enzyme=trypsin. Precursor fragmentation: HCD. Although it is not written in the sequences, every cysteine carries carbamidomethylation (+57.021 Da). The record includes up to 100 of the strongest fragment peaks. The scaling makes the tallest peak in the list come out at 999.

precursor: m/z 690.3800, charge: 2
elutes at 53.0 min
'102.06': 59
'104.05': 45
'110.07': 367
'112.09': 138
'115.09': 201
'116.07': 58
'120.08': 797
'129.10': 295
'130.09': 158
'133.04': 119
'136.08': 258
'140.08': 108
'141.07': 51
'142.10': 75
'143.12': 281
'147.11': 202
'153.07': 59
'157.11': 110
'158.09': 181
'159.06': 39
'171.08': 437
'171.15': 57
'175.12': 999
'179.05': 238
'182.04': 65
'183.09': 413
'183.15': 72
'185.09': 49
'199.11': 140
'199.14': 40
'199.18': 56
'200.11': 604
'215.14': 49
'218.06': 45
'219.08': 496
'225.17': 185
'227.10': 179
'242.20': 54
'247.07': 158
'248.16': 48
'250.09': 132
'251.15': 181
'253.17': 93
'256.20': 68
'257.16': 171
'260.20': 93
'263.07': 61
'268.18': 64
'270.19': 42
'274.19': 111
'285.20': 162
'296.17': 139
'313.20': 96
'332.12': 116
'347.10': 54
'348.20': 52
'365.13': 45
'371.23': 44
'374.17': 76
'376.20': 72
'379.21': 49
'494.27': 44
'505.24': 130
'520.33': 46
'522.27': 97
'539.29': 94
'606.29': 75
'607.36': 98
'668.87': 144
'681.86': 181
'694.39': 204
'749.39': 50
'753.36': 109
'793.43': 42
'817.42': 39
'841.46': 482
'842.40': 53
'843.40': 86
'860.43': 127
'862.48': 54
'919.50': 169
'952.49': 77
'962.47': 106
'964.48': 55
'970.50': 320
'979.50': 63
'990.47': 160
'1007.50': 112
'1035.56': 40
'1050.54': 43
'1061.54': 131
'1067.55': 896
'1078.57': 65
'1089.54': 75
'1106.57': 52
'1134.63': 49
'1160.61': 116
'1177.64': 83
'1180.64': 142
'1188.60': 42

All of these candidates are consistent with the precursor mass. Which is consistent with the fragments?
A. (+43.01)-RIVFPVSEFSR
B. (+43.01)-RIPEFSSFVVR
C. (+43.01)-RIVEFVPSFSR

Option B. Matching b and y ions: 5 for A, 15 for B and 5 for C.

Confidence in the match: very high
Assigned peaks:
102.06 immonium E
112.09 immonium R-NH3
120.08 immonium F
157.11 y1-H2O
158.09 y1-NH3
171.15 int. VV-CO
175.12 y1
199.11 int. PE-CO
199.14 int. VV
200.11 b1
227.10 int. PE
257.16 y2-NH3
274.19 y2
285.20 a2
296.17 b2-NH3
313.20 b2
374.17 int. PEF
520.33 y4
522.27 b4-NH3
539.29 b4
607.36 y5
681.86 p-NH3++
694.39 y6
841.46 y7
843.40 b7-NH3
860.43 b7
952.49 y8-H2O
970.50 y8
979.50 a8
990.47 b8-NH3
1007.50 b8
1050.54 y9-NH3
1067.55 y9
1078.57 a9
1089.54 b9-NH3
1106.57 b9
1180.64 y10
1188.60 b10-NH3